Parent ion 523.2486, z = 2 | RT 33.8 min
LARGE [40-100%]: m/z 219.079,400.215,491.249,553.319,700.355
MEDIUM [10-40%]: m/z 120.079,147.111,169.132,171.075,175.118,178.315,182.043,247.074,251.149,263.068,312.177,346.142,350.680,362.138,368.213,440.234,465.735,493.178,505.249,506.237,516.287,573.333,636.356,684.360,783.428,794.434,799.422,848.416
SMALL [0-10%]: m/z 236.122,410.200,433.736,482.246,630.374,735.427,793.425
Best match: DMVM[Oxidation]LQHR [near certain]
Mods: oxidation on M4; Calculated monoisotopic mass: 1044.4845 Da; Intensity explained: 61%; Backbone bonds with an ion: 7 of 7; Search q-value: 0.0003; Residues the ladder does not order: none
What each peak is: 175.12 [y1]; 219.08 [a2]; 247.07 [b2]; 312.18 [y2]; 346.14 [b3]; 350.68 [y5^2]; 368.21 [y6-CH4SO^2]; 400.22 [y6^2]; 433.74 [y7-CH4SO^2]; 440.23 [y3]; 465.74 [y7^2]; 491.25 [precursor-CH4SO^2]; 493.18 [b4]; 553.32 [y4]; 636.36 [y5-CH4SO]; 700.36 [y5]; 735.43 [y6-CH4SO]; 799.42 [y6]

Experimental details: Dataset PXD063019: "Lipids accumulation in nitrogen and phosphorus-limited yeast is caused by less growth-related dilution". The study covers Yarrowia lipolytica and Rhodotorula toruloides. Sample details: strain: IFO0880; material: cells; method: label-free data-dependent acquisition, Orbitrap Fusion Lumos. Enzyme: trypsin. Frag. method: HCD.